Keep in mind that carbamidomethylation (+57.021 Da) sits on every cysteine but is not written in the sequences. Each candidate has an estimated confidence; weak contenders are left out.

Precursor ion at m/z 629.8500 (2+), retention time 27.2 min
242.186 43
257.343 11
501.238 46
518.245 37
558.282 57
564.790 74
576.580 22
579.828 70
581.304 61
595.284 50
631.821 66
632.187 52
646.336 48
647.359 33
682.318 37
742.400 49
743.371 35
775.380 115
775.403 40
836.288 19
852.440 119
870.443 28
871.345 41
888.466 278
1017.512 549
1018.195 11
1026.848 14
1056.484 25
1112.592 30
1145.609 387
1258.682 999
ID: IKELEEQLEK
Confidence: confident
Mods: none; Calculated monoisotopic mass: 1257.6816 Da; Explained intensity: 79%; Bonds covered: 8 of 9; Protein match: Acetyl-coenzyme A carboxylase carboxyl transferase subunit alpha (accA, A5FNY7); Location: 10-19; Neutral mass: 1257.685 Da; Peptide ends: one end was not made by the enzyme; Residues the ladder does not order: L8-E9
Marked peaks: 242.186 -> b2 | 564.790 -> y9-NH3(2+) | 646.336 -> y5 | 742.400 -> b6 | 775.380 -> y6 | 852.440 -> b7-H2O | 870.443 -> b7 | 888.466 -> y7 | 1017.512 -> y8 | 1112.592 -> b9 | 1145.609 -> y9 | 1258.682 -> precursor

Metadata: The sample analysed here came from Flavobacterium johnsoniae. Sample details: medium: CYE medium. Digestion: trypsin. Note that the instrument was timsTOF Pro.